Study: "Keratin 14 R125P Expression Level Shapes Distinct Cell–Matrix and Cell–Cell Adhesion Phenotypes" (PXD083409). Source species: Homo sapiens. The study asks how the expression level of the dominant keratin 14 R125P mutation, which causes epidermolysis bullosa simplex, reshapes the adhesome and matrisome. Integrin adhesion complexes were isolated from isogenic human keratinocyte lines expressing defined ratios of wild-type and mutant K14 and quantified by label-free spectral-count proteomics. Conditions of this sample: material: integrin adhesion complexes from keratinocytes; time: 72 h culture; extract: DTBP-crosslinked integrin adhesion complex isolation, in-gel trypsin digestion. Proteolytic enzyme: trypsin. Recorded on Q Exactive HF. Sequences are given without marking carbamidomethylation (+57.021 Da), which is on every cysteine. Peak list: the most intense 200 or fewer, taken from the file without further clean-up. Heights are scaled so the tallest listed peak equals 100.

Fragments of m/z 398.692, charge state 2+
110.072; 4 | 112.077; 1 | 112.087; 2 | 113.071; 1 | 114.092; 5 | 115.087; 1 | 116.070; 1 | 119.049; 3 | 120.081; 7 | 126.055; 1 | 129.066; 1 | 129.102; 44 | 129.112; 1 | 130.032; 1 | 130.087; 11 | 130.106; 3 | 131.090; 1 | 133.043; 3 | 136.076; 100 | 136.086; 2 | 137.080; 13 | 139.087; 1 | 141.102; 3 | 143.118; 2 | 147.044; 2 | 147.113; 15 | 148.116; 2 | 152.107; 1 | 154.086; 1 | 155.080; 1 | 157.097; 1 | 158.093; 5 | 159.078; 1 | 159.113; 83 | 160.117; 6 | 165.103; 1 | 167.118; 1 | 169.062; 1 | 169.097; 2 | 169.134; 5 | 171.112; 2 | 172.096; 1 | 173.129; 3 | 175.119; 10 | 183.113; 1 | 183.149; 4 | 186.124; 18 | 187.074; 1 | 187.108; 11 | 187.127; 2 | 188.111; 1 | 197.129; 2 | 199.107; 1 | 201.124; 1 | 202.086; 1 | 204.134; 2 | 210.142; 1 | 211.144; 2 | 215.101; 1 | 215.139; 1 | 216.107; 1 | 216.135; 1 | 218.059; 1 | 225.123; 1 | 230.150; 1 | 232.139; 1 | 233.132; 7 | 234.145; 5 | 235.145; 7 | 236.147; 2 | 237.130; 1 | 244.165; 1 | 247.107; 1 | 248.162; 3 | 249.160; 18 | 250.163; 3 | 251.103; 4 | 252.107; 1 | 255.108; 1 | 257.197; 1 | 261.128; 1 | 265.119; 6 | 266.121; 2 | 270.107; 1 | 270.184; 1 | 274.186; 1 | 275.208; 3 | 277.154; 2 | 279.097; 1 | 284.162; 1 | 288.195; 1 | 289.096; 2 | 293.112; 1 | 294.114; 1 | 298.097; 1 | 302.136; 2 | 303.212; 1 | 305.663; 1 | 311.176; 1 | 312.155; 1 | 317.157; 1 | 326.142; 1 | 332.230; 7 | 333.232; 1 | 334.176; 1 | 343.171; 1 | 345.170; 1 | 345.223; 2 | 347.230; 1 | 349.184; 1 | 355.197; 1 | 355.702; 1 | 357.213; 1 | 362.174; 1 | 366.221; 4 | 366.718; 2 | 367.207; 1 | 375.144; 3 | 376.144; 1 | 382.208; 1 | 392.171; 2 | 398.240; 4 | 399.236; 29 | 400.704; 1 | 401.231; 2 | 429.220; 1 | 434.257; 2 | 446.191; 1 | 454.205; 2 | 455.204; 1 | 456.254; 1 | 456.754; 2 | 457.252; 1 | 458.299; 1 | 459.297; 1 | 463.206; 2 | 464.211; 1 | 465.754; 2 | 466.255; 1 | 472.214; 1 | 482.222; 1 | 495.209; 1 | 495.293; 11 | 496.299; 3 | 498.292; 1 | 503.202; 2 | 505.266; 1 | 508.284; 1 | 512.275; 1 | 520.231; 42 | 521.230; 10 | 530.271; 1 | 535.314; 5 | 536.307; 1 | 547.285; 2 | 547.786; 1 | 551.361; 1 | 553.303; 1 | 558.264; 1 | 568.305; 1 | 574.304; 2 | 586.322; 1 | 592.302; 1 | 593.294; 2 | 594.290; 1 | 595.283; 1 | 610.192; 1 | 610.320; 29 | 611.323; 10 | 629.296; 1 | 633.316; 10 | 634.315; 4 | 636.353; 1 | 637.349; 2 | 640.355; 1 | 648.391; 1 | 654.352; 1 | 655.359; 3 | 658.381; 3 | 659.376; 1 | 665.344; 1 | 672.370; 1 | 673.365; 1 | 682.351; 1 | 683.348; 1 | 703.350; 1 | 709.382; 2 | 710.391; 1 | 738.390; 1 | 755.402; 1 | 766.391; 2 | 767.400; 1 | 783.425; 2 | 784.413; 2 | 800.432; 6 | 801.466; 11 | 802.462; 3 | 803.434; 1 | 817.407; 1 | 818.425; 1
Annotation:
175.119	y1+ +R
232.139	y2+ +G
392.171	y3+ +C
463.206	y4+ +A
520.231	y5+ +G
633.316	y6+ +L
317.157	y6++
277.154	b2+ +YL
334.176	b3+ +G
158.093	y1-NH3+
375.144	y3-NH3+
503.202	y5-NH3+
249.160	a2+
289.096	internal-GAC
112.087	R-NH3 immonium
129.112	R immonium
133.043	C(cam) immonium
136.076	Y immonium
137.080	Y immonium 13C
250.163	a2+ 13C
376.144	y3-NH3+ 13C
521.230	y5+ 13C
634.315	y6+ 13C
Likeliest peptide: YLGACGR
Reliability: 99%
Modifications: only the fixed ones
Elemental formula: C33H53N11O10S
Calculated mass: 795.3698 Da
Explained intensity: 30%
Cleavages seen: 6 of 6
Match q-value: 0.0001
From protein: Divergent protein kinase domain 2A (DIPK2A, Q8NDZ4)
Measured neutral mass: 795.369 Da